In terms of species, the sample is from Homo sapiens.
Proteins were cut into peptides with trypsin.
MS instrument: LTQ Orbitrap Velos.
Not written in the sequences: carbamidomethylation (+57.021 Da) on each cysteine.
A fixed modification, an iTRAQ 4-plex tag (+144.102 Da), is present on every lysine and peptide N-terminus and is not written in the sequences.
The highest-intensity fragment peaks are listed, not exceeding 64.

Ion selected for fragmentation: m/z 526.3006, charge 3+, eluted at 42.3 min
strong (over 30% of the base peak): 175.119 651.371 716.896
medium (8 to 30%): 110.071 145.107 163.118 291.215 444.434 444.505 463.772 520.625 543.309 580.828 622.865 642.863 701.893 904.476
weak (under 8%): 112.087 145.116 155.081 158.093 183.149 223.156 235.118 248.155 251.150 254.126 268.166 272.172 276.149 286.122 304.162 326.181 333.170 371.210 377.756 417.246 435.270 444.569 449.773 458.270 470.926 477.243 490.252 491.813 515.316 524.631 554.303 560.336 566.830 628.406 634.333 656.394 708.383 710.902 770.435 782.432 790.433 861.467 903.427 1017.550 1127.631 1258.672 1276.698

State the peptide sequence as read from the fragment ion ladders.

Since the precursor at m/z 526.3006 has charge 3+, its neutral mass is 1575.880 Da.

y ladder as read from the C-terminus, with water plus a proton (19.018) as the base:
y1 175.119: +156.101 = R
y2 304.162: +129.043 = E
y3 417.246: +113.084 = L/I
y4 554.303: +137.057 = H
Spacing between the final y ion and MH+: 1022.58 = a gap that this step does not resolve

b series read N-terminus first; origin at a proton (1.007):
b1 276.149: +275.142 = M with the terminal +144.10
b2 333.170: +57.021 = G
b4 543.309: +210.139 = possibly L/I + P
b5 656.394: +113.085 = L/I
b6 770.435: +114.041 = N

Joining the ladders at b 770.435 and y 554.303: 253.16 = possibly P + R

Result: MG[gap 210.139]LN[gap 253.16]HLER, incomplete where a mass is shown. Read L as L or I.

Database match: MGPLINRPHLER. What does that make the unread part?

- PL: calculated 210.137, observed 210.139
- RP: calculated 253.154, observed 253.16
Its calculated mass is 1575.879 Da, and the precursor gives 1575.880.

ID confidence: high
Assignments: 110.071 Imm-H, 112.087 Imm-R-NH3, 145.107 whole tag, 155.081 internal GP, 158.093 y1-NH3, 175.119 y1, 223.156 internal HL-CO, 235.118 internal PH, 248.155 a1, 251.150 internal HL, 268.166 internal GPL, 276.149 b1, 304.162 y2, 326.181 y5^2, 333.170 b2, 417.246 y3, 463.772 b7^2, 477.243 internal PHLE, 515.316 a4, 520.625 precursor-NH3^3, 543.309 b4, 554.303 y4, 580.828 b9^2, 622.865 y10^2, 628.406 a5, 634.333 y5-NH3, 642.863 y11-NH3^2, 656.394 b5, 701.893 b11^2, 770.435 b6, 790.433 y6-NH3, 904.476 y7-NH3, 1017.550 y8-NH3